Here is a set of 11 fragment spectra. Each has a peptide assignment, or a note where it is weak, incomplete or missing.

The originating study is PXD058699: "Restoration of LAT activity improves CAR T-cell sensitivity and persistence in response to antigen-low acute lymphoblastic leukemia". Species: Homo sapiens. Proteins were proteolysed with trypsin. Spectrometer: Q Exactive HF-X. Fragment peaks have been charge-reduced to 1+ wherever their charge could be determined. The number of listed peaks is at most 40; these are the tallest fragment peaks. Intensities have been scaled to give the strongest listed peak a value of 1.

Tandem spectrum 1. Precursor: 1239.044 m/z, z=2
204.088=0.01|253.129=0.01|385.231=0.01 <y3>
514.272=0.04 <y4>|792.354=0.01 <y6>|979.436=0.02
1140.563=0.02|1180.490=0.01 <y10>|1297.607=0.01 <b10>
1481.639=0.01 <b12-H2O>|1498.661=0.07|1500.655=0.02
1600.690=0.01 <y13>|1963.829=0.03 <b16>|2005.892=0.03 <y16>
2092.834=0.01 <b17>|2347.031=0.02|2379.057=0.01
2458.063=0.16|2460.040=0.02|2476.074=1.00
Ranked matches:
* ENVEYIER(+6.02)EESDGEYDEFGR(+6.02)	0.90
Calculated mass: 2476.0705 Da
Matched intensity: 12%
Bonds covered: 6 of 19
Protein match: Zinc finger Ran-binding domain-containing protein 2 (ZRANB2, O95218)
Organism: Homo sapiens

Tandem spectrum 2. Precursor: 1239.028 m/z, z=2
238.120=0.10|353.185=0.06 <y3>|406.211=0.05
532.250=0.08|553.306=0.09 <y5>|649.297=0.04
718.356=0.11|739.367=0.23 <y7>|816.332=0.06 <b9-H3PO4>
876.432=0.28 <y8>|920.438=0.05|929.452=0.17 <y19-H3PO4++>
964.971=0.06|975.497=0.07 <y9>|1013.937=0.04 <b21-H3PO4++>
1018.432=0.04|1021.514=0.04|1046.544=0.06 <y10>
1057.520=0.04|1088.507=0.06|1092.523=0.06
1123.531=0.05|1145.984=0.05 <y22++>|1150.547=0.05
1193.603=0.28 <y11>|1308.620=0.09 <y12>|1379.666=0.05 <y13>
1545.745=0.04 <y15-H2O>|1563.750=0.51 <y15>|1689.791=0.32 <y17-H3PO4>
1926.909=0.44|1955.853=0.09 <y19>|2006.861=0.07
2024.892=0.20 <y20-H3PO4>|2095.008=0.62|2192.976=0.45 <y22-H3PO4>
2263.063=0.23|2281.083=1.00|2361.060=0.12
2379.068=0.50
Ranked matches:
* VSPAS(+79.97)PAGS(+79.97)PSADFAVHGESLGDR(+6.02)	0.90
* VS(+79.97)PASPAGS(+79.97)PSADFAVHGESLGDR(+6.02)	0.05
The fragments leave the site open.
Calculated mass: 2476.0404 Da
Matched intensity: 45%
Bonds covered: 12 of 23
Protein match: Endosome-associated-trafficking regulator 1 (ENTR1, Q96C92)
Organism: Homo sapiens

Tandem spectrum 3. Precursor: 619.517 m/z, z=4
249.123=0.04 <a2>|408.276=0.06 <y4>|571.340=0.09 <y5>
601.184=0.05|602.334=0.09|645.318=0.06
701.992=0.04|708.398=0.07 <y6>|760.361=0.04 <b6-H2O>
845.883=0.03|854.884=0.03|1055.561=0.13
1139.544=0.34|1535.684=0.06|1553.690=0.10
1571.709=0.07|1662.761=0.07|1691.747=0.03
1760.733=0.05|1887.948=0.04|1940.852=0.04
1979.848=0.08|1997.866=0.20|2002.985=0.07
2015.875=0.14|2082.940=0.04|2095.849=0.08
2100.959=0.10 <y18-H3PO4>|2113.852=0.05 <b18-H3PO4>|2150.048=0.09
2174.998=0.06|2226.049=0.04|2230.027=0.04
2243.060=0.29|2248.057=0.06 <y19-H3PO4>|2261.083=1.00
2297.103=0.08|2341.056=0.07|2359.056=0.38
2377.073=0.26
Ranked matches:
* EFDR(+6.02)HSGSDR(+6.02)S(+79.97)S(+79.97)FSHYSGLK(+4.03)	0.10
* EFDR(+6.02)HS(+79.97)GSDR(+6.02)SS(+79.97)FSHYSGLK(+4.03)	0.10
* EFDR(+6.02)HSGS(+79.97)DR(+6.02)SS(+79.97)FSHYSGLK(+4.03)	0.10
* EFDR(+6.02)HS(+79.97)GSDR(+6.02)S(+79.97)SFSHYSGLK(+4.03)	0.10
The fragments leave the site open.

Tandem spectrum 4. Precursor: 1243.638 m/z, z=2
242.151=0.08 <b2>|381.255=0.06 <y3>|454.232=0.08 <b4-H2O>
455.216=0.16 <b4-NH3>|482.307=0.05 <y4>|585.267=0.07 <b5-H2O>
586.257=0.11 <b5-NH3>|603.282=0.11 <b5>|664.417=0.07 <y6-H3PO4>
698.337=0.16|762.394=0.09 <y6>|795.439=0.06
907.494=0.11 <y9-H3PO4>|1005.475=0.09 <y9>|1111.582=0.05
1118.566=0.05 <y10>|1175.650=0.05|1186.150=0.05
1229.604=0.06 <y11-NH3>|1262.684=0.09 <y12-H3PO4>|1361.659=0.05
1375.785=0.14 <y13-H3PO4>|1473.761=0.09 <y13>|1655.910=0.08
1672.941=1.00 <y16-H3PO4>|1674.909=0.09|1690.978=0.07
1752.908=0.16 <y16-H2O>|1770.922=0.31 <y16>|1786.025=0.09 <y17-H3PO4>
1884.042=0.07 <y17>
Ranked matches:
* QLTEMLPSILNQLGADS(+79.97)LTSLR(+6.02)	0.85
Calculated mass: 2485.2595 Da
Matched intensity: 83%
Bonds covered: 9 of 21
Protein match: Transcription factor BTF3 (BTF3, P20290)
Organism: Homo sapiens

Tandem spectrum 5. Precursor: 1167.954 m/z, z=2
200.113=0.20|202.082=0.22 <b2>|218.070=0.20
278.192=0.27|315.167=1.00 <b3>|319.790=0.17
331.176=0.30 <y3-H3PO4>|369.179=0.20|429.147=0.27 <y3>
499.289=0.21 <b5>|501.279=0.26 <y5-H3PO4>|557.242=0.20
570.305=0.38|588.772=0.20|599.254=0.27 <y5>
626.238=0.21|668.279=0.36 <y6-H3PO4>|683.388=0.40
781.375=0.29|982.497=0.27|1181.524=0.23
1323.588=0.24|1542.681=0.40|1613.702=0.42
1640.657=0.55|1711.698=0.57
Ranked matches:
* NSLLAGGDDDTMS(+79.97)VIS(+79.97)GISS(+79.97)R	0.25
* NSLLAGGDDDTMS(+79.97)VIS(+79.97)GIS(+79.97)SR	0.20
* NSLLAGGDDDT(+79.97)MSVIS(+79.97)GISS(+79.97)R	0.15
* NSLLAGGDDDT(+79.97)MSVIS(+79.97)GIS(+79.97)SR	0.10
The fragments leave the site open.

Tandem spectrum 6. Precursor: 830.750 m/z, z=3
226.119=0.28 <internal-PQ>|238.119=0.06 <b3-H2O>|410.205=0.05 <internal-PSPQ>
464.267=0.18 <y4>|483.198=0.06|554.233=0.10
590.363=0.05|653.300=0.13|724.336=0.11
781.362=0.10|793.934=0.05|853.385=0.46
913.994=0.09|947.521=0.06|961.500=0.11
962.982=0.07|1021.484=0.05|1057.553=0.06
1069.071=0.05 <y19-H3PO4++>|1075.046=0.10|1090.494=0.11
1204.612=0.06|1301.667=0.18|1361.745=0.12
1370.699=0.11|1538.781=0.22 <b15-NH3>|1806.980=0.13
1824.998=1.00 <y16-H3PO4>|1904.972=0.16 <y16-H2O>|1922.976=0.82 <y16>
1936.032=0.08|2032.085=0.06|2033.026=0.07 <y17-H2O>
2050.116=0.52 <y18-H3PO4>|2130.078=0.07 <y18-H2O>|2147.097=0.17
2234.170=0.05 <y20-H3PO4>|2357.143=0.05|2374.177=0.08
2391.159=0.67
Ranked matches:
* ASPSPQPSSQPLQIHR(+6.02)QT(+79.97)PESK(+4.03)	0.55

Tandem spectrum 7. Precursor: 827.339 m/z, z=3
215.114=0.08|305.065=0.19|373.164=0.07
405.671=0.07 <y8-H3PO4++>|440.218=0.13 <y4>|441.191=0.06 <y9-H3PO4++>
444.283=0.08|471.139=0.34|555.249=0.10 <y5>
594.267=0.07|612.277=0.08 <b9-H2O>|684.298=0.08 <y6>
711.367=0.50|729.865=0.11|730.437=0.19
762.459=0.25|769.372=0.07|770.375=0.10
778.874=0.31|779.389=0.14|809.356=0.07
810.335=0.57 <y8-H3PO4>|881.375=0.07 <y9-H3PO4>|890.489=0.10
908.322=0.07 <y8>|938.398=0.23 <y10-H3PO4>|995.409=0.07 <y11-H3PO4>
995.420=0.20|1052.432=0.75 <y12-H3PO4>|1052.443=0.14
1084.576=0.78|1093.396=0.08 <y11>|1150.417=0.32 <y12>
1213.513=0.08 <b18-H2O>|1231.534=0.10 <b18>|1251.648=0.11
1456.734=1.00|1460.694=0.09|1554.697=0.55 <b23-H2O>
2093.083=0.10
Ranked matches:
* GGGAGGSSVGTGGGGTGGVGGGAGS(+79.97)EDSGDR(+6.02)	0.90
Calculated mass: 2478.9940 Da
Matched intensity: 40%
Bonds covered: 7 of 30
Protein match: E3 ubiquitin-protein ligase RING1 (RING1, Q06587)
Organism: Homo sapiens

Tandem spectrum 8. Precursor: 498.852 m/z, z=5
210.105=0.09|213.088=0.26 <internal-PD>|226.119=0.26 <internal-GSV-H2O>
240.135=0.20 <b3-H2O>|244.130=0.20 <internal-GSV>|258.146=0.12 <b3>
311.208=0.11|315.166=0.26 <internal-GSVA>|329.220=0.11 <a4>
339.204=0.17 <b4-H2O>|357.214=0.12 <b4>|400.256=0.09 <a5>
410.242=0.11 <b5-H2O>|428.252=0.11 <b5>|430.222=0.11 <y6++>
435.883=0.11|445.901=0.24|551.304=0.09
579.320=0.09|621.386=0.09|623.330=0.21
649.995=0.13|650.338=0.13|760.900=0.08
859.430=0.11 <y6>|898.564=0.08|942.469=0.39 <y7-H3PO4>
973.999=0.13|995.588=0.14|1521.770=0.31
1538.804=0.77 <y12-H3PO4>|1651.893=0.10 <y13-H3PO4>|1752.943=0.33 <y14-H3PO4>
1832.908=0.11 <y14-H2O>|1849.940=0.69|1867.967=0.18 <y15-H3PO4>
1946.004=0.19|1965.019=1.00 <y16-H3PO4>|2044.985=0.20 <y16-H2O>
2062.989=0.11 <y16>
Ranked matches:
* IGSVAPDTINNHVK(+4.03)T(+79.97)C(+57.02)R(+6.02)EEQK(+4.03)	0.90
Calculated mass: 2489.2281 Da
Matched intensity: 65%
Bonds covered: 4 of 20
Protein match: Nuclear receptor-binding protein (NRBP1, Q9UHY1)
Organism: Homo sapiens

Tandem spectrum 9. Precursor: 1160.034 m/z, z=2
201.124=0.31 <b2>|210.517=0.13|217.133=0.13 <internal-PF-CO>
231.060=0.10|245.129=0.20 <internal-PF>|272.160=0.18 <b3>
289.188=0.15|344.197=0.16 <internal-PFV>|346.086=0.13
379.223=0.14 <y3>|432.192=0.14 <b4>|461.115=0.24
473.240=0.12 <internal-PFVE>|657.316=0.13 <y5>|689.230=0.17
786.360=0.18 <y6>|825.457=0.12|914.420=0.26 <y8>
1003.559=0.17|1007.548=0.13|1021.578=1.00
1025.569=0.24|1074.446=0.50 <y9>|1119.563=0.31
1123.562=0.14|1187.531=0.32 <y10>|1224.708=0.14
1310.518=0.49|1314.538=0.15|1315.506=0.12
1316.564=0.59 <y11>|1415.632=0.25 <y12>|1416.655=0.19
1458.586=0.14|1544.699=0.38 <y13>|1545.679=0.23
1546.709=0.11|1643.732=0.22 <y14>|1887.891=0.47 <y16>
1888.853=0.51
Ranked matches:
* SIAC(+57.02)PFVEVEIC(+57.02)GAEYDNNK(+4.03)	0.99
Calculated mass: 2318.0497 Da
Matched intensity: 48%
Bonds covered: 13 of 19
Protein match: 1-phosphatidylinositol 4,5-bisphosphate phosphodiesterase gamma-2 (PLCG2, P16885)
Organism: Homo sapiens

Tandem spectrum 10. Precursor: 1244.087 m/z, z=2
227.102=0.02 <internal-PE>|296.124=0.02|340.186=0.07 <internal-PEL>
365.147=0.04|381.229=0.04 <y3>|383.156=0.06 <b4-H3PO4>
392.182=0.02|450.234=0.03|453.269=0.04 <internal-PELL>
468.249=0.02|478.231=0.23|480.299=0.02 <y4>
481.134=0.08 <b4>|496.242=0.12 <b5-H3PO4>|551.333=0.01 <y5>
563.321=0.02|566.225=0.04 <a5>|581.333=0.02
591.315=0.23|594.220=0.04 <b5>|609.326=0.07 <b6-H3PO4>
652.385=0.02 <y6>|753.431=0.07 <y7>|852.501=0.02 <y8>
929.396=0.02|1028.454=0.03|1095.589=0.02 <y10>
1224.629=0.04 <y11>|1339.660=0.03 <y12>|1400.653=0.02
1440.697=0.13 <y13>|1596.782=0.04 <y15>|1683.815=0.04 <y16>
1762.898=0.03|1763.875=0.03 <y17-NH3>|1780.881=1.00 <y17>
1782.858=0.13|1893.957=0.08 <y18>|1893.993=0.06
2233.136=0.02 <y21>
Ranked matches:
* SS(+79.97)PELLPSGVTDENEVTTAVTEK(+4.03)	0.65
* S(+79.97)SPELLPSGVTDENEVTTAVTEK(+4.03)	0.30
The fragments leave the site open.
Protein match: Epidermal growth factor receptor substrate 15 (EPS15, P42566)
Organism: Homo sapiens

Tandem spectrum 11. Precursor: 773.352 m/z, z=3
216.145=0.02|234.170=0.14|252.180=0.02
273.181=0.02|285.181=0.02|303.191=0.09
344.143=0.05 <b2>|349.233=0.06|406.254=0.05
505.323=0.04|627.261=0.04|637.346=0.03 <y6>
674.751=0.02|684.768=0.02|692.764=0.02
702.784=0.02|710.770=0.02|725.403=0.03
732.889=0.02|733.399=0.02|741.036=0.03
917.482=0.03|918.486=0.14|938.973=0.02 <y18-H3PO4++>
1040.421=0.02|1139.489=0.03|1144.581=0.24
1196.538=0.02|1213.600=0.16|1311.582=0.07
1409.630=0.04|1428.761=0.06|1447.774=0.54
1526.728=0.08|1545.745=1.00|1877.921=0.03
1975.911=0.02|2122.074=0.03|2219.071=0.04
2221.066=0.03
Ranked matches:
* R(+6.02)T(+79.97)PPNC(+57.02)AAEDIK(+4.03)AS(+79.97)PSSTNK(+4.03)	0.45